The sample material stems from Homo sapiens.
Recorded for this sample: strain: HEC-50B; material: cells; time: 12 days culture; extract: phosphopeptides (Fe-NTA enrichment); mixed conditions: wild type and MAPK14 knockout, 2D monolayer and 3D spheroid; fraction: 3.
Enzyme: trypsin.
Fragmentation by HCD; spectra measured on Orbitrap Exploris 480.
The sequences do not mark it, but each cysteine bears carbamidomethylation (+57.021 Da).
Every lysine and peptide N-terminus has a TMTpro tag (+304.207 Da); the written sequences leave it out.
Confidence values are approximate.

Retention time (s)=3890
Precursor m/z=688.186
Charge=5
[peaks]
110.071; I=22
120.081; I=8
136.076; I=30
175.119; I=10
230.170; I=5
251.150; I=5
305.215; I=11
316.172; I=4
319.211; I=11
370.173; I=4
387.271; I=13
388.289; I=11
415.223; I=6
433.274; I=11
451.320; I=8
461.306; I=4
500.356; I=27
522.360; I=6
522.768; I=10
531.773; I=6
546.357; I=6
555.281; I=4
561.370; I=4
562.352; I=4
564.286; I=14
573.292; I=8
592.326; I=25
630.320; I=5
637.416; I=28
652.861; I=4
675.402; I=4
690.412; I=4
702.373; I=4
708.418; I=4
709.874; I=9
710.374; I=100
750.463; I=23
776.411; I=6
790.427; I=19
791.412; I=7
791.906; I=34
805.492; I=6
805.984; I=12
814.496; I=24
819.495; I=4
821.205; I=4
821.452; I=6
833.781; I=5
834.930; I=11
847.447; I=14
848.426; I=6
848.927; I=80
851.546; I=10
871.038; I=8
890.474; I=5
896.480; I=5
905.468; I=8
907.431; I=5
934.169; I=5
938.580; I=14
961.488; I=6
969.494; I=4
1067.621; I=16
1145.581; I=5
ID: QLEDGRTLSDYNIQKESTLHLVLR (confident)
Modifications: only the fixed ones
Calculated monoisotopic mass: 3435.8971 Da
Backbone bonds with an ion: 19 of 23
Residues whose order the peaks leave open: R6-S9, V22-L23
Identified fragments: 175.119 (y1) | 387.271 (y3) | 500.356 (y4) | 637.416 (y5) | 319.211 (y5++) | 851.546 (y7) | 938.580 (y8) | 1067.621 (y9) | 750.463 (y10++) | 814.496 (y11++) | 871.038 (y12++) | 433.274 (b1) | 546.357 (b2) | 675.402 (b3) | 790.427 (b4) | 847.447 (b5) | 652.861 (b9++) | 710.374 (b10++) | 791.906 (b11++) | 848.927 (b12++) | 905.468 (b13++) | 969.494 (b14++) | 833.781 (b16+++) | 896.480 (b18+++) | 934.169 (b19+++) | 805.492 (y11-H2O++) | 805.984 (y11-NH3++) | 251.150 (int. LH) | 561.370 (int. QK) | 562.352 (int. KE) | 690.412 (int. QKE) | 110.071 (imm(H)) | 136.076 (imm(Y)) | 305.215 (cleaved tag)